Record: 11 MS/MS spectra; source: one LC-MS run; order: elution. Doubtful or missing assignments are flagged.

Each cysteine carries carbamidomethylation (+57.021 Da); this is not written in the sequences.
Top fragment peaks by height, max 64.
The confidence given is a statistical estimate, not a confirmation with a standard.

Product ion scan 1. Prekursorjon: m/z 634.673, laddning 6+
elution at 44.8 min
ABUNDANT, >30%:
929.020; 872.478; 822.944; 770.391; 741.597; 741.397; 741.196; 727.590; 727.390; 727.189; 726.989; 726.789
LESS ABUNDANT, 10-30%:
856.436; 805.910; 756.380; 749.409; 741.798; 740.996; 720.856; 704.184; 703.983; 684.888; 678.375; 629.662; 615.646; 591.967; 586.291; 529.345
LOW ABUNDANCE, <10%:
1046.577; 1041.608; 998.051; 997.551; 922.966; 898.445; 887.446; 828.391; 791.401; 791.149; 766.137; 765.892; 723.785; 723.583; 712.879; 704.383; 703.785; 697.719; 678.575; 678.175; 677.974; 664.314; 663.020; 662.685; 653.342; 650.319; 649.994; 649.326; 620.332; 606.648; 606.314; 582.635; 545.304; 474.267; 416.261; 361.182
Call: TADEVRAEGVRDEALVPHLVFEGNRPSNTLLLQR at M+1 (confidence 0.90)
PTMs: none | Elemental formula: C164H269N51O53 | Explained intensity: 25% | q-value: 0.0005
Ions assigned:
m/z 416.26: y3
m/z 529.35: y4
m/z 649.33: b18^3
m/z 650.32: b12^2
m/z 684.89: y12^2
m/z 697.72: y18^3
m/z 749.41: y13^2
m/z 822.94: y14^2
m/z 856.44: b16^2
m/z 872.48: y15^2
m/z 929.02: y16^2
m/z 997.55: y17^2
m/z 998.05: y17^2 iso1
m/z 1041.61: y9

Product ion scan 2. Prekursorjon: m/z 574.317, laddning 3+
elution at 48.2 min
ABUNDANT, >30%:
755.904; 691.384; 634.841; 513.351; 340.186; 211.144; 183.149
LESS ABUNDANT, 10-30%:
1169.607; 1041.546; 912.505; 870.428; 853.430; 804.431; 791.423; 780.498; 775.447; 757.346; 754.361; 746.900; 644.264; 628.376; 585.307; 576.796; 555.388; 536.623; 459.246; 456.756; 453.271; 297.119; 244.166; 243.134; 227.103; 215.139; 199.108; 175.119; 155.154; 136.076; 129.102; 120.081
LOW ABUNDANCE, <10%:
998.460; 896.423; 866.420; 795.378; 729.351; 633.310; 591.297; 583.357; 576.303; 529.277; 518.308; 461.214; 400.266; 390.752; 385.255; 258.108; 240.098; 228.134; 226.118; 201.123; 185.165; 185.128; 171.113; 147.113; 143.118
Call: [Delta:H(2)C(2)]-IAELVQEHFDLRPK (confidence 0.80)
Ions assigned:
m/z 120.08: immonium F
m/z 129.10: y1-H2O
m/z 147.11: y1
m/z 183.15: a2
m/z 211.14: b2
m/z 215.14: int EL-CO
m/z 228.13: int VQ
m/z 240.10: int QE-H2O
m/z 243.13: int EL
m/z 244.17: y2
m/z 258.11: int QE
m/z 340.19: b3
m/z 400.27: y3
m/z 453.27: b4
m/z 456.76: y7^2
m/z 513.35: y4
m/z 576.30: y9-H2O^2
m/z 576.80: y9-NH3^2
m/z 585.31: y9^2
m/z 628.38: y5
m/z 634.84: y10^2
m/z 691.38: y11^2
m/z 746.90: y12-H2O^2
m/z 755.90: y12^2
m/z 775.45: y6
m/z 791.42: y13^2
m/z 912.51: y7
m/z 1041.55: y8
m/z 1169.61: y9

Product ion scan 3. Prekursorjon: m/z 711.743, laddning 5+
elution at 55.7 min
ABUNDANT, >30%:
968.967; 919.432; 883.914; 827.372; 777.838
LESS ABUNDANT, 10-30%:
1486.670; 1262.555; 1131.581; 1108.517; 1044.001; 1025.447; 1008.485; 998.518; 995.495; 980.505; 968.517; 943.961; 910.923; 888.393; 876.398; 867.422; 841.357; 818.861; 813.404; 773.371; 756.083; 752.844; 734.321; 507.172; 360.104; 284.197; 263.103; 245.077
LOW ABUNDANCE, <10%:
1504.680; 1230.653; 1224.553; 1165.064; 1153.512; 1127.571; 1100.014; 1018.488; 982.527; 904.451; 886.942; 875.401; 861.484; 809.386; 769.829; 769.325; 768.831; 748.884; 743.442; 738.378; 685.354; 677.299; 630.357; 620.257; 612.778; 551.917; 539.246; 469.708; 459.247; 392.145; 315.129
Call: ELADQKAEIFDEDIVAIVSNEAQHDANEHFR at M+1 (confidence 0.99)
PTMs: none | Elemental formula: C153H233N43O55 | Explained intensity: 76% | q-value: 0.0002
Ions assigned:
m/z 245.08: int DE
m/z 263.10: int FD
m/z 284.20: int IVA
m/z 315.13: int ADQ
m/z 360.10: int DED
m/z 392.15: int FDE
m/z 459.25: y3
m/z 507.17: int FDED
m/z 539.25: b5-H2O
m/z 551.92: y14^3
m/z 612.78: y10^2
m/z 677.30: y11^2
m/z 685.35: b6
m/z 734.32: y12^2
m/z 738.38: b7-H2O
m/z 752.84: b13^2
m/z 768.83: y13-H2O^2
m/z 769.33: y13-NH3^2
m/z 769.83: y13-NH3^2 iso1
m/z 773.37: y6
m/z 777.84: y13^2
m/z 809.39: b14^2
m/z 818.86: y14-NH3^2
m/z 827.37: y14^2
m/z 867.42: b8-H2O
m/z 875.40: y15-NH3^2
m/z 883.91: y15^2
m/z 888.39: y7
m/z 910.92: y16-NH3^2
m/z 919.43: y16^2
m/z 968.97: y17^2
m/z 980.51: b9-H2O
m/z 998.52: b9
m/z 1025.45: y8
m/z 1127.57: b10-H2O
m/z 1153.51: y9
m/z 1224.55: y10
m/z 1486.67: b13-H2O
m/z 1504.68: b13

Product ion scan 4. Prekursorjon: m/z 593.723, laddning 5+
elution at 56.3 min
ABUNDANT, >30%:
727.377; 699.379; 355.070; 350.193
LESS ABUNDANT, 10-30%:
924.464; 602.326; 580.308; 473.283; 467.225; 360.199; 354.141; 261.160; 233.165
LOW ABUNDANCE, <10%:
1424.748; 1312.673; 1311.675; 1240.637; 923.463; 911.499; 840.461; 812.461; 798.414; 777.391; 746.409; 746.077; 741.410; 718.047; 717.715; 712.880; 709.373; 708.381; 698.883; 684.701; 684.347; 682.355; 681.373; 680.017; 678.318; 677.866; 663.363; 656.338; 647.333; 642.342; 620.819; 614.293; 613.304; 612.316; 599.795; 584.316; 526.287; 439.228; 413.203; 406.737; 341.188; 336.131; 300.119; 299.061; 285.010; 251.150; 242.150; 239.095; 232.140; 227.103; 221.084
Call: TDHILFIASGAFHLSKPSDLIPELQGR at M+2 (confidence 0.99)
PTMs: none | Elemental formula: C135H212N36O39 | Explained intensity: 72% | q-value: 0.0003
Ions assigned:
m/z 227.10: int PE
m/z 232.14: y2
m/z 233.17: int LF-CO
m/z 242.15: int LQ
m/z 251.15: int HI
m/z 261.16: int LF
m/z 300.12: int PSD
m/z 336.13: b3-H2O
m/z 341.19: y6-H2O^2
m/z 350.19: y6^2
m/z 354.14: b3
m/z 360.20: y3
m/z 406.74: y7^2
m/z 413.20: int PSDL
m/z 439.23: a4
m/z 467.23: b4
m/z 473.28: y4
m/z 526.29: int PSDLI
m/z 580.31: b5
m/z 584.32: y5-H2O
m/z 602.33: y5
m/z 680.02: b19^3
m/z 681.37: y6-H2O
m/z 682.36: y6-NH3
m/z 684.70: y19^3
m/z 699.38: y6
m/z 708.38: y20^3
m/z 709.37: b6-H2O
m/z 717.72: b20^3
m/z 718.05: b20^3 iso1
m/z 727.38: b6
m/z 746.08: y21^3
m/z 746.41: y21^3 iso1
m/z 812.46: y7
m/z 840.46: b7
m/z 911.50: b8

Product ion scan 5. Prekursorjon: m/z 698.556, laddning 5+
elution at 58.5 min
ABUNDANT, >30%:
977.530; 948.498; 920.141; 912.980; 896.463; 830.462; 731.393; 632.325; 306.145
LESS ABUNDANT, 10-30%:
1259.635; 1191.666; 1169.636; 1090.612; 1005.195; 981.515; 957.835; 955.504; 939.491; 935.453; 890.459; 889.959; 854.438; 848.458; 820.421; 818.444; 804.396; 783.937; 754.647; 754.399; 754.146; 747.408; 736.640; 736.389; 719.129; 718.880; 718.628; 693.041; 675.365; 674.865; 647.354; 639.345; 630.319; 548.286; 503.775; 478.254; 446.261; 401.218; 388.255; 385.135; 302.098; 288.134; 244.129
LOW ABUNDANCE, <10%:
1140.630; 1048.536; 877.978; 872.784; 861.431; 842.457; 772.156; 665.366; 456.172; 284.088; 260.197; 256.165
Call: DGETAAALAAVDRFIQLHPNHPNIDYAYYLK at M+2 (confidence 0.90)
PTMs: none | Elemental formula: C159H236N42O47 | Explained intensity: 26% | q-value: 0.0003
Ions assigned:
m/z 244.13: int TAA
m/z 256.17: int AAL
m/z 260.20: y2
m/z 284.09: b3-H2O
m/z 302.10: b3
m/z 385.14: b4-H2O
m/z 456.17: b5-H2O
m/z 630.32: y10^2
m/z 804.40: y13^2
m/z 820.42: y6
m/z 872.78: y21^3
m/z 896.46: y22^3
m/z 920.14: y23^3
m/z 935.45: y7
m/z 957.84: y24^3
m/z 981.52: y25^3
m/z 1005.20: y26^3
m/z 1048.54: y8
m/z 1259.64: y10

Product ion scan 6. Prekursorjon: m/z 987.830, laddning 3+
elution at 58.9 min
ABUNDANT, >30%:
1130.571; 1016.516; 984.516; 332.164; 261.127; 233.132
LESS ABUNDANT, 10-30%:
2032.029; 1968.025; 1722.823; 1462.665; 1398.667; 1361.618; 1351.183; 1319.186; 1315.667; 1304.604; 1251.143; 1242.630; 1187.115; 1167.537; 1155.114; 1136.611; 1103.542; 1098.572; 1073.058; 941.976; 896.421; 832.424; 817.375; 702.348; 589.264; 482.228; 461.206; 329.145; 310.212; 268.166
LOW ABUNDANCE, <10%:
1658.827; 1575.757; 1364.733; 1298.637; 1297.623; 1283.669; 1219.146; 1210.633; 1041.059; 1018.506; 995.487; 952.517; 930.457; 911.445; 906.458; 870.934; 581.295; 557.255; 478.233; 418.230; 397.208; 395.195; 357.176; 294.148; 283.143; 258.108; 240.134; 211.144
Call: M[Oxidation]LAEQIDIPIVFITGHGDVPM[Dioxidation]AVSTMK (confidence 0.45); else M[Oxidation]LAEQIDIPIVFITGHGDVPMAVSTM[Dioxidation]K (confidence 0.40)
The site of the modification is ambiguous.
Ions assigned (first sequence):
m/z 211.14: int IP
m/z 233.13: a2
m/z 258.11: int EQ
m/z 261.13: b2
m/z 268.17: b3-CH4SO
m/z 310.21: int PIV
m/z 329.15: int AEQ
m/z 332.16: b3
m/z 357.18: int QID
m/z 397.21: b4-CH4SO
m/z 461.21: b4
m/z 589.26: b5
m/z 702.35: b6
m/z 817.38: b7
m/z 896.42: y8
m/z 911.45: y17^2
m/z 930.46: b8
m/z 995.49: y9
m/z 1016.52: y19^2
m/z 1073.06: y20^2
m/z 1130.57: y21^2
m/z 1167.54: y11
m/z 1187.12: y22^2
m/z 1242.63: y23-NH3^2
m/z 1251.14: y23^2
m/z 1304.60: y12
m/z 1315.67: y24^2
m/z 1351.18: y25^2
m/z 1361.62: y13
m/z 1462.67: y14
m/z 1575.76: y15
m/z 1722.82: y16
m/z 2032.03: y19

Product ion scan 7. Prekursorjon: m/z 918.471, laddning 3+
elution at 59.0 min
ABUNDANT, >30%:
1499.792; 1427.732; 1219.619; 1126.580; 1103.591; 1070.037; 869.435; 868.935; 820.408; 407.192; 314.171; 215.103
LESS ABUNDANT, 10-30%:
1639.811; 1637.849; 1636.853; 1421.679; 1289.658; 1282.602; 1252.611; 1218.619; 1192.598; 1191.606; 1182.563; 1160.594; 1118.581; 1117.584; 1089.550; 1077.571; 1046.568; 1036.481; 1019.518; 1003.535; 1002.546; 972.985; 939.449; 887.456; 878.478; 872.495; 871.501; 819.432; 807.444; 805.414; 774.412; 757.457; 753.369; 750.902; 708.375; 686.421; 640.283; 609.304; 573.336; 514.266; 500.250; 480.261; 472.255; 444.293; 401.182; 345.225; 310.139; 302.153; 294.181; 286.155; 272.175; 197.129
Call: VDVWLTTYHHPLADGPAAVVEWFK at M+2 (confidence 0.99)
PTMs: none | Elemental formula: C132H187N31O34 | Explained intensity: 46% | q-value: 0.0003
Ions assigned:
m/z 215.10: b2
m/z 286.16: int VW
m/z 294.18: y2
m/z 314.17: b3
m/z 401.18: int DVW
m/z 472.26: a4
m/z 480.26: y3
m/z 500.25: b4
m/z 514.27: int DVWL
m/z 609.30: y4
m/z 708.38: y5
m/z 807.44: y6
m/z 878.48: y7
m/z 887.46: y16^2
m/z 972.99: b18^2
m/z 1019.52: y18^2
m/z 1046.57: y9
m/z 1070.04: y19^2
m/z 1103.59: y10
m/z 1117.58: y20-H2O^2
m/z 1126.58: y20^2
m/z 1218.62: y11
m/z 1219.62: y21^2
m/z 1252.61: b10
m/z 1289.66: y12
m/z 1499.79: y14
m/z 1636.85: y15
m/z 1637.85: y15 iso1

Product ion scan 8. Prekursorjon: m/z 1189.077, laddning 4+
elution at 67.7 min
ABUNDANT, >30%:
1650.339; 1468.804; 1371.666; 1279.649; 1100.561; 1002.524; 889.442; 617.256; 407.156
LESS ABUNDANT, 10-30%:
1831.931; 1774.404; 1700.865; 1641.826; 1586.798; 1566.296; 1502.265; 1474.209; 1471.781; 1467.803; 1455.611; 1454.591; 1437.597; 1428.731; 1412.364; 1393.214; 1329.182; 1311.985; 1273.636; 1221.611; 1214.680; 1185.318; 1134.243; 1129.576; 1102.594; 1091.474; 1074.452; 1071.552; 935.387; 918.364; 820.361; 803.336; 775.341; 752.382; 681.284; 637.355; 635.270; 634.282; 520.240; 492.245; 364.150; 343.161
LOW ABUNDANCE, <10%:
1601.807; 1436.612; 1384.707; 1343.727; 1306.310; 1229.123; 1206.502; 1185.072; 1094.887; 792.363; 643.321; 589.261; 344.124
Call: YQDLNWN[Deamidated]GVDFTPAQFAQVTSIDREAWQQELVLHDELFTK (confidence 0.98)
PTMs: deamidation on N7 | Elemental formula: C216H314N54O68 | Explained intensity: 77% | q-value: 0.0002
Ions assigned:
m/z 343.16: int DLN
m/z 364.15: int DFT
m/z 407.16: b3
m/z 492.25: a4
m/z 520.24: b4
m/z 617.26: b5-NH3
m/z 634.28: b5
m/z 637.36: y5
m/z 643.32: int PAQFAQ
m/z 752.38: y6
m/z 792.36: a6
m/z 803.34: b6-NH3
m/z 820.36: b6
m/z 889.44: y7
m/z 918.36: b7-NH3
m/z 935.39: b7
m/z 1002.52: y8
m/z 1071.55: y17^2
m/z 1074.45: b9-NH3
m/z 1091.47: b9
m/z 1100.56: y28^3
m/z 1134.24: y29^3
m/z 1206.50: b10
m/z 1214.68: y10
m/z 1221.61: y31^3
m/z 1229.12: y20^2
m/z 1273.64: y33^3
m/z 1279.65: y21^2
m/z 1311.99: y34^3
m/z 1329.18: y22^2
m/z 1343.73: y11
m/z 1384.71: y23-NH3^2
m/z 1393.21: y23^2
m/z 1428.73: y24^2
m/z 1436.61: b12-H2O
m/z 1437.60: b12-NH3
m/z 1471.78: y12
m/z 1502.27: y25^2
m/z 1566.30: y26^2
m/z 1601.81: y27^2
m/z 1641.83: y28-NH3^2
m/z 1650.34: y28^2
m/z 1700.87: y29^2
m/z 1774.40: y30^2

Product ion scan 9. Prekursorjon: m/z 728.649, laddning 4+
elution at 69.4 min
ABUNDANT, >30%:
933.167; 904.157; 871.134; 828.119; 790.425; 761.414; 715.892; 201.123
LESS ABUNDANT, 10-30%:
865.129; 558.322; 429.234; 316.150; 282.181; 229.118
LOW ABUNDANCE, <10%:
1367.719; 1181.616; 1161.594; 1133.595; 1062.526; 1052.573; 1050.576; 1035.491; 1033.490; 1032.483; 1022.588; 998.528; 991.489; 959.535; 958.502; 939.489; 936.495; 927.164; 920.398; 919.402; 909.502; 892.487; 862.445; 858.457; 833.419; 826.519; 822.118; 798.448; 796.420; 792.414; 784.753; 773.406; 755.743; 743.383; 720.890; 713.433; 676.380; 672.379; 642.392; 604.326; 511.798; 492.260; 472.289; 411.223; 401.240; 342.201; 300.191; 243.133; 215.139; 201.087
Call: LSVELSPLREQIDTVDRELLAMLNR at M+1 (confidence 0.99)
PTMs: none | Elemental formula: C125H216N36O41S | Explained intensity: 78% | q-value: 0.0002
Ions assigned:
m/z 201.12: b2
m/z 215.14: int EL-CO
m/z 229.12: int VE
m/z 243.13: int EL
m/z 282.18: b3-H2O
m/z 300.19: b3
m/z 316.15: int SVE
m/z 342.20: int VEL
m/z 401.24: a4
m/z 411.22: b4-H2O
m/z 429.23: b4
m/z 558.32: y9^2
m/z 604.33: y5
m/z 715.89: y12^2
m/z 761.41: y19^3
m/z 773.41: y13^2
m/z 790.43: y20^3
m/z 828.12: y21^3
m/z 871.13: y22^3
m/z 904.16: y23^3
m/z 933.17: y24^3
m/z 958.50: y16^2
m/z 959.54: y8

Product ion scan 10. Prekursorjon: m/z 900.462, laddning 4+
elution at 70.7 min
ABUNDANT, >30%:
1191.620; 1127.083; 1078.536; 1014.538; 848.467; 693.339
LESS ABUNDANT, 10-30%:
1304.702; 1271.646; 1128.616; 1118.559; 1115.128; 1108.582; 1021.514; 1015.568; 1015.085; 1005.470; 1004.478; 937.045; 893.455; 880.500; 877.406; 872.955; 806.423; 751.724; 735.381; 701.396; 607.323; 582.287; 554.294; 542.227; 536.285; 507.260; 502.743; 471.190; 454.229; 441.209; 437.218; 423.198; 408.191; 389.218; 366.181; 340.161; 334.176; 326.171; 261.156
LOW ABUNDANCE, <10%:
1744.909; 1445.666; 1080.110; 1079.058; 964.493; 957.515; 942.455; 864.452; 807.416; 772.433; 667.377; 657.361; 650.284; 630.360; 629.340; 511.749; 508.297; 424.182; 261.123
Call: FAFAVAQLPYYPEVQGAPQNTIIGGASLWVM[Oxidation]GGK at M+2 (confidence 0.98)
PTMs: oxidation on M31 | Elemental formula: C168H250N40O46S | Explained intensity: 66% | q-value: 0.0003
Ions assigned:
m/z 261.12: int PY
m/z 261.16: y3
m/z 326.17: int PEV
m/z 340.16: int PQN
m/z 366.18: b3
m/z 389.22: int AFAV
m/z 408.19: y4
m/z 437.22: b4
m/z 441.21: int PQNT
m/z 454.23: int PEVQ
m/z 502.74: y10-NH3^2
m/z 507.26: y5
m/z 536.29: b5
m/z 554.29: int PQNTI
m/z 582.29: int PEVQGA
m/z 607.32: b6
m/z 629.34: y6-CH4SO
m/z 650.28: int PYYPE
m/z 667.38: int PQNTII
m/z 693.34: y6
m/z 735.38: b7
m/z 806.42: y7
m/z 848.47: b8
m/z 872.96: y17^2
m/z 893.46: y8
m/z 957.52: y10-CH4SO
m/z 964.49: y9
m/z 1004.48: y10-NH3
m/z 1014.54: y11-CH4SO
m/z 1021.51: y10
m/z 1078.54: y11
m/z 1108.58: b10
m/z 1191.62: y12
m/z 1271.65: b11
m/z 1304.70: y13
m/z 1744.91: y17

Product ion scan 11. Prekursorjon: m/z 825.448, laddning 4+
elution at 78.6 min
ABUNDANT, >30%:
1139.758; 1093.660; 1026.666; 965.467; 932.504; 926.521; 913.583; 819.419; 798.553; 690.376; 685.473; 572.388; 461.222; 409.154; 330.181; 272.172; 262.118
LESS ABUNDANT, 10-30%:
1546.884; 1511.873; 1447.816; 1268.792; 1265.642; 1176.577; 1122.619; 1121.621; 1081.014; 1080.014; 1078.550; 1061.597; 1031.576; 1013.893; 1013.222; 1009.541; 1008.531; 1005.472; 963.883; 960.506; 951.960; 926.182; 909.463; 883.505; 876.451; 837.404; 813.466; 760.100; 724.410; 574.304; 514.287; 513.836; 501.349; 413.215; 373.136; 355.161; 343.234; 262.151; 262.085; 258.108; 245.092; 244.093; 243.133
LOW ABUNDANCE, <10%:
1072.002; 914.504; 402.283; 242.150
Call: FNM[Oxidation]IEQQIRPWDVLDQEILDLLAVVKR at M+1 (confidence 0.99)
PTMs: oxidation on M3 | Elemental formula: C149H241N39O43S | Explained intensity: 52% | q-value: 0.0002
Ions assigned:
m/z 242.15: int QI
m/z 243.13: int IE
m/z 244.09: int DQ
m/z 245.09: b2-NH3
m/z 258.11: int EQ
m/z 262.09: int NM[Oxidation]
m/z 262.12: b2
m/z 373.14: int DQE
m/z 402.28: y3
m/z 409.15: b3
m/z 501.35: y4
m/z 513.84: y9^2
m/z 572.39: y5
m/z 685.47: y6
m/z 760.10: y19^3
m/z 798.55: y7
m/z 837.40: b13^2
m/z 913.58: y8
m/z 926.18: y23^3
m/z 926.52: y23^3 iso1
m/z 963.88: y24^3
m/z 1026.67: y9
m/z 1061.60: y18^2
m/z 1080.01: b17^2
m/z 1139.76: y10
m/z 1176.58: b9
m/z 1268.79: y11
m/z 1511.87: y13

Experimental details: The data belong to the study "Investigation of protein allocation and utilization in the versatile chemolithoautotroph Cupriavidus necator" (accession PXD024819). Sample origin: Cupriavidus necator H16. Bead-beating lysis in urea/TEAB, DTT reduction, chloroacetamide alkylation, Lys-C and trypsin digestion, SPE cleanup; nanoLC C18 (50 cm) 90 min gradient on Q Exactive HF, data-dependent top-8 acquisition, label-free. Sample conditions: strain: H16 (DSM 428); genome: GCA_000009285.2; material: whole cells; setting: chemostat steady state; medium: minimal medium, ammonium limitation (fructose carbon source); dilution rate: 0.20 per hour. The digest was prepared with trypsin. Instrument = Q Exactive HF; fragmentation = HCD.